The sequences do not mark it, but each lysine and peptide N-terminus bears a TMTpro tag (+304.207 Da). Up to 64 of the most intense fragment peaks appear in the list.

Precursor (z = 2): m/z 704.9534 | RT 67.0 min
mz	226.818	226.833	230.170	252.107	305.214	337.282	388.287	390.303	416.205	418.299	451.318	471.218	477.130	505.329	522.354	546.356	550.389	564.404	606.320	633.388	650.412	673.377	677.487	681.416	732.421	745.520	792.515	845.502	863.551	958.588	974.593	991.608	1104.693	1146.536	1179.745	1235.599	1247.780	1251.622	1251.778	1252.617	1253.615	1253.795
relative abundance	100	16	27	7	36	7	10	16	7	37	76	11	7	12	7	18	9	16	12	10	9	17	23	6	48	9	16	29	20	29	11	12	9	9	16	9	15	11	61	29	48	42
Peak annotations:
ion	m/z
y1	451.318
b4	732.421
b1	418.299
tag ion	305.214
b6	958.588
b5	845.502
y3	677.487
y5	863.551
b2	546.356
y2	564.404
y4	792.515
a1	390.303
y6	991.608
Sequence: LQADIIK
Confidence in the match: confident, 99%
Mods: only the fixed ones; Molecular formula: C52[13C]14H115N11[15N]4O17; Calculated mass: 1407.8946 Da; Precursor error: -1.7 ppm; Share of listed intensity explained: 41%; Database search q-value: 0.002; Observed mass: 1407.892 Da

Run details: Enzyme used for proteolysis: trypsin. Spectrometer: Orbitrap Fusion Lumos.